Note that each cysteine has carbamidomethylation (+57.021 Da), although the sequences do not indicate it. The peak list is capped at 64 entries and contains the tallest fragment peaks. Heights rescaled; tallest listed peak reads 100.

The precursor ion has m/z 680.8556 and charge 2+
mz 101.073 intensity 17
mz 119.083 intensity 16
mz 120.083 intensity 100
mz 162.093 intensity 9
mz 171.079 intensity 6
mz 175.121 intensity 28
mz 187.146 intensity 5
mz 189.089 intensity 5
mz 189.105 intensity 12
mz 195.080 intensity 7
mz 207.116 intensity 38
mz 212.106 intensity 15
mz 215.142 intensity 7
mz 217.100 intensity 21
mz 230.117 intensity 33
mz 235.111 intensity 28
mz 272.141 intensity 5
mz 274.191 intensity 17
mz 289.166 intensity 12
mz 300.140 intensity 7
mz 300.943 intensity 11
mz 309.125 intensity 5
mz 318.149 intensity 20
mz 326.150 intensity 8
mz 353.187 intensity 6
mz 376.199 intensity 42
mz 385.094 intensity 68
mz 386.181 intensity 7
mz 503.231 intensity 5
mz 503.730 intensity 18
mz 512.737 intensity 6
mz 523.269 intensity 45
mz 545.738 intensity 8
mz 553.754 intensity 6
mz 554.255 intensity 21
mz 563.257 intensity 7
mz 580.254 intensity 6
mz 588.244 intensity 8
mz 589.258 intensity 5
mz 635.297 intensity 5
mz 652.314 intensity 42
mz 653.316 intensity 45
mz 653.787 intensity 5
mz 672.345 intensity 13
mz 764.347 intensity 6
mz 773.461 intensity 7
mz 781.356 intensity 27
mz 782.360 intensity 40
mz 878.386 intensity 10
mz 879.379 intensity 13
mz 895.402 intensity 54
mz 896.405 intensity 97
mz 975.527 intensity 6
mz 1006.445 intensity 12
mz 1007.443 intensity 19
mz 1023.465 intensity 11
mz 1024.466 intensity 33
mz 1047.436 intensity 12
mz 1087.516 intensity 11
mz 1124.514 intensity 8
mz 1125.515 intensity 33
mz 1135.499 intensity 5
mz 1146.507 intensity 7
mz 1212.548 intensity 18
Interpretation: RNDSDISAVEVR (prob. 90%)
Theoretical neutral mass: 1359.6743 Da
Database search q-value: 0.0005
From protein: DUF2207 domain-containing protein (CKN69_09655, A0A7Z8CX30)
Location: 72-83
Stretches of unproven order: R1-D3, S4-D5, I6-E10
Peak assignments:
mz 101.073 intensity 17 (?)
mz 119.083 intensity 16 (?)
mz 120.083 intensity 100 (?)
mz 162.093 intensity 9 (?)
mz 171.079 intensity 6 (?)
mz 175.121 intensity 28 (y1)
mz 187.146 intensity 5 (?)
mz 189.089 intensity 5 (?)
mz 189.105 intensity 12 (?)
mz 195.080 intensity 7 (?)
mz 207.116 intensity 38 (?)
mz 212.106 intensity 15 (?)
mz 215.142 intensity 7 (?)
mz 217.100 intensity 21 (?)
mz 230.117 intensity 33 (?)
mz 235.111 intensity 28 (?)
mz 272.141 intensity 5 (?)
mz 274.191 intensity 17 (y2)
mz 289.166 intensity 12 (?)
mz 300.140 intensity 7 (?)
mz 300.943 intensity 11 (?)
mz 309.125 intensity 5 (?)
mz 318.149 intensity 20 (?)
mz 326.150 intensity 8 (?)
mz 353.187 intensity 6 (?)
mz 376.199 intensity 42 (?)
mz 385.094 intensity 68 (?)
mz 386.181 intensity 7 (b3)
mz 503.231 intensity 5 (?)
mz 503.730 intensity 18 (?)
mz 512.737 intensity 6 (?)
mz 523.269 intensity 45 (?)
mz 545.738 intensity 8 (?)
mz 553.754 intensity 6 (?)
mz 554.255 intensity 21 (?)
mz 563.257 intensity 7 (?)
mz 580.254 intensity 6 (?)
mz 588.244 intensity 8 (b5)
mz 589.258 intensity 5 (?)
mz 635.297 intensity 5 (?)
mz 652.314 intensity 42 (?)
mz 653.316 intensity 45 (?)
mz 653.787 intensity 5 (?)
mz 672.345 intensity 13 (prec-17^2)
mz 764.347 intensity 6 (?)
mz 773.461 intensity 7 (y7)
mz 781.356 intensity 27 (?)
mz 782.360 intensity 40 (?)
mz 878.386 intensity 10 (?)
mz 879.379 intensity 13 (?)
mz 895.402 intensity 54 (?)
mz 896.405 intensity 97 (?)
mz 975.527 intensity 6 (y9)
mz 1006.445 intensity 12 (?)
mz 1007.443 intensity 19 (?)
mz 1023.465 intensity 11 (?)
mz 1024.466 intensity 33 (?)
mz 1047.436 intensity 12 (?)
mz 1087.516 intensity 11 (b10)
mz 1124.514 intensity 8 (?)
mz 1125.515 intensity 33 (?)
mz 1135.499 intensity 5 (?)
mz 1146.507 intensity 7 (?)
mz 1212.548 intensity 18 (?)
Probable co-eluting peptide: FSTQNEEFSNR, charge 2, m/z 679.81; its peaks: b2 (235.111), y2 (289.166), y3 (376.199), y4 (523.269), y5 (652.314), y6 (781.356), y7 (895.402), y8 (1023.465), y9 (1124.514)

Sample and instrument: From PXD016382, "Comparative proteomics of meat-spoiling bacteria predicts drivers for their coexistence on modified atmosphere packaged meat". Recorded for this sample: material: bacterial cells; medium: meat simulation medium; time: exponential growth phase. Digestion protease: trypsin. Measured on Q Exactive HF-X (HCD).